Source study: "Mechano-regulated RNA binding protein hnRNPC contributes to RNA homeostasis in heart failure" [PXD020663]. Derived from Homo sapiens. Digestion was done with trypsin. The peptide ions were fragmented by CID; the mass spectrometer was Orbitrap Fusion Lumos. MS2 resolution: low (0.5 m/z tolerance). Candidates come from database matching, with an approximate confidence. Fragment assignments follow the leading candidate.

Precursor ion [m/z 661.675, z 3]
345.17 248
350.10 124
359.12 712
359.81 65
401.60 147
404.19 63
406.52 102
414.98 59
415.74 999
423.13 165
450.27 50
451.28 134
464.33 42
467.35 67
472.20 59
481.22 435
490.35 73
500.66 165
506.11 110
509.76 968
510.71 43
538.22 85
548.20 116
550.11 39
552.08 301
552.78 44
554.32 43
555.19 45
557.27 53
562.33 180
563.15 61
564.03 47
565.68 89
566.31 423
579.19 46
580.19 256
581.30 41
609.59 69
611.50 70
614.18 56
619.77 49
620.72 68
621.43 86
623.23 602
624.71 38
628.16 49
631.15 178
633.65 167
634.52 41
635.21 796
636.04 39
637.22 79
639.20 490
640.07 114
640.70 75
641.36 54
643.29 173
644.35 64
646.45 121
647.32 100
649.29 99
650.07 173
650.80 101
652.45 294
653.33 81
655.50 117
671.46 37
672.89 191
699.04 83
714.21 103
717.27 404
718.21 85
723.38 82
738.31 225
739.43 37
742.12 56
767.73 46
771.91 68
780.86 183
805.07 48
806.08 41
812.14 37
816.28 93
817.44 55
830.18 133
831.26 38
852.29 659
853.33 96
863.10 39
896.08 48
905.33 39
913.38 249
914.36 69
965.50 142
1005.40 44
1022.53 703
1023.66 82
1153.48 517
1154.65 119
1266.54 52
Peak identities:
- y3, 423.13
- y4, 538.22
- y5, 639.20
- y6, 738.31
- y7, 852.29
- y8, 965.50
- y9, 1022.53
- y10, 1153.48
- y11, 1266.54
- y11(2+), 633.65
- b1, 404.19
- b3, 717.27
- b3(2+), 359.12
- b4(2+), 415.74
- b5(2+), 481.22
- b6(2+), 509.76
- b7(2+), 566.31
- b8(2+), 623.23
- b9(2+), 672.89
- b10(2+), 723.38
- b11(2+), 780.86
- y9-NH3, 1005.40
- y5 isotope, 640.07
- b3 isotope, 718.21
- y6 isotope, 739.43
- y7 isotope, 853.33
- y9 isotope, 1023.66
- y10 isotope, 1154.65
Call: [TMTpro]-VC[Carbamidomethyl]H[Oxidation]LMGINVTDFTR
Assignment confidence: 0.85
Modifications: a TMTpro tag on the N-terminus, carbamidomethylation on C2 and oxidation on H3
Elemental formula: C79[13C]7H140N22[15N]2O25S2
Matched intensity: 55%
Backbone bonds with an ion: 10 of 13
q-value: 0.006
Source protein: Myosin-11 (MYH11, P35749)
Residues the ladder does not order: C2-H3, F12-R14